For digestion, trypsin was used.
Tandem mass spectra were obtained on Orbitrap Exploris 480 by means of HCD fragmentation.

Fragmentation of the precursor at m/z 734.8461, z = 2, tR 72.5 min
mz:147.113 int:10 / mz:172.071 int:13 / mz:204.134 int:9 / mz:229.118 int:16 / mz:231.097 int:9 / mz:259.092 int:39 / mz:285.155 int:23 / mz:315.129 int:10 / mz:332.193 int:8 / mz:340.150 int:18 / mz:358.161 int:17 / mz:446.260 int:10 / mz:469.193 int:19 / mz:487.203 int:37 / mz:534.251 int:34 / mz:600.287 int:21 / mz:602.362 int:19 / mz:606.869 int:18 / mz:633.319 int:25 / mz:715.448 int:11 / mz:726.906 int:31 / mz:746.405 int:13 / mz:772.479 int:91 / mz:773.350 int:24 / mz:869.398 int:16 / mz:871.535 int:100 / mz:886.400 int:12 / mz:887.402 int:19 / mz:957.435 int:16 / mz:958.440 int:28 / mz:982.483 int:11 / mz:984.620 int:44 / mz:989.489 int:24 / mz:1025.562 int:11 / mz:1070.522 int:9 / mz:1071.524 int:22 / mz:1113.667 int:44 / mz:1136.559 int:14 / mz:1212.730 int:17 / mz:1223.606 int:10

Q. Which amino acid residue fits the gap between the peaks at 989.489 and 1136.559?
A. Spacing 147.070 -> phenylalanine (F), residue mass 147.068.

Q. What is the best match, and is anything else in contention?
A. SGTSFDQLVSDQGK (confidence 99%)

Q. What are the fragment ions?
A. 147.113 [y1+] | 204.134 [y2+] | 332.193 [y3+] | 534.251 [y5+] | 633.319 [y6+] | 746.405 [y7+] | 989.489 [y9+] | 1136.559 [y10+] | 315.129 [b4-H2O+]
Probably co-isolated: GNLLLANPDANEAR (2+), giving 172.071 [b2+] | 285.155 [b3+] | 886.400 [y8+] | 957.435 [y9+] | 1070.522 [y10+]